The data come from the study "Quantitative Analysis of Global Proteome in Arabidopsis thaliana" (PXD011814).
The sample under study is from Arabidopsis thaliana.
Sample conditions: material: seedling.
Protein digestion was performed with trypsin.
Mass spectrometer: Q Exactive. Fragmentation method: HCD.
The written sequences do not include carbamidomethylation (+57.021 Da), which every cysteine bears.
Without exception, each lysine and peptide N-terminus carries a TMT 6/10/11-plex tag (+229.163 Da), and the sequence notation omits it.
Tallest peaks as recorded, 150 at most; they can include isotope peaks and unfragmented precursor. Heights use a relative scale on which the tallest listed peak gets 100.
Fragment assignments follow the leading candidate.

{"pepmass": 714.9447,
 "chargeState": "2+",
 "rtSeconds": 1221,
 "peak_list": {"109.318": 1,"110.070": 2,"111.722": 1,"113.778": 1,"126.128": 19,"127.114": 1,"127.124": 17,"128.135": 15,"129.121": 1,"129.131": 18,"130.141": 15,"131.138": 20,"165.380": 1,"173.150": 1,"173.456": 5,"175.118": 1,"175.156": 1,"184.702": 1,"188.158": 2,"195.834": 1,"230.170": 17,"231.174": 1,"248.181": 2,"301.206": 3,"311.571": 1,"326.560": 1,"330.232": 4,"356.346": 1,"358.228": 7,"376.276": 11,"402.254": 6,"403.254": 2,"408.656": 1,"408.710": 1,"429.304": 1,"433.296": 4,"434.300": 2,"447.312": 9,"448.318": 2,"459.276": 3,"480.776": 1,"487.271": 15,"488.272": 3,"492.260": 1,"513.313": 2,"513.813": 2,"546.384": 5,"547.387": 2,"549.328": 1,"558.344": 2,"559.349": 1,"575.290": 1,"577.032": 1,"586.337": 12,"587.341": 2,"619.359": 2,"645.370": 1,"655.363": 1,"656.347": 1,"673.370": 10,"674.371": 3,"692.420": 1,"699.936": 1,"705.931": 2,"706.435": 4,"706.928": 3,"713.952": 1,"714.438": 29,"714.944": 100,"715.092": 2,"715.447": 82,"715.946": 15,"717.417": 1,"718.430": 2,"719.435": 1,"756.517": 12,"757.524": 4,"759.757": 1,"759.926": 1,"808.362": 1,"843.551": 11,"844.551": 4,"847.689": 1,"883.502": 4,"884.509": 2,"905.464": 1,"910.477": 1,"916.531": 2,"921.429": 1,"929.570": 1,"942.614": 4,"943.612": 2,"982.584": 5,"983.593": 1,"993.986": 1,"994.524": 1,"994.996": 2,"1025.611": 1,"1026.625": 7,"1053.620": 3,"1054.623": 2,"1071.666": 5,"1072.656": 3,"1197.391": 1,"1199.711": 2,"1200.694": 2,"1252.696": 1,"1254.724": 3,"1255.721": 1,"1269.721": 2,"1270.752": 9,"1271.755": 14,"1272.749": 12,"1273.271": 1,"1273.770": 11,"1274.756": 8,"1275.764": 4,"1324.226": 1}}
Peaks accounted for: 126.128 -> tag reporter, 127.124 -> tag reporter, 128.135 -> tag reporter, 129.131 -> tag reporter, 130.141 -> tag reporter, 131.138 -> tag reporter, 230.170 -> tag ion, 231.174 -> tag ion+i, 330.232 -> y4^2, 358.228 -> b1, 376.276 -> y1, 429.304 -> y2-H2O, 447.312 -> y2, 448.318 -> y2+i, 459.276 -> a2, 487.271 -> b2, 488.272 -> b2+i, 546.384 -> y3, 547.387 -> y3+i, 558.344 -> a3, 559.349 -> a3+i, 586.337 -> b3, 587.341 -> b3+i, 655.363 -> b4-H2O, 656.347 -> b4-NH3, 673.370 -> b4, 674.371 -> b4+i, 705.931 -> prec-H2O^2, 706.435 -> prec-NH3^2, 714.944 -> prec^2, 715.447 -> prec^2+i, 715.946 -> prec^2+2i, 756.517 -> y5, 757.524 -> y5+i, 843.551 -> y6, 844.551 -> y6+i, 883.502 -> b6, 884.509 -> b6+i, 942.614 -> y7, 943.612 -> y7+i, 982.584 -> b7, 983.593 -> b7+i, 1025.611 -> a8, 1053.620 -> b8, 1054.623 -> b8+i, 1071.666 -> y8
Peptide matches: {"QEVSPIVAK": "almost certain"}
Modified residues: only the fixed ones
Calculated monoisotopic mass: 1427.8754 Da
Error: -0.4 ppm
Share of listed intensity explained: 71%
Cleavages seen: 8 of 8
Residues the ladder does not order: none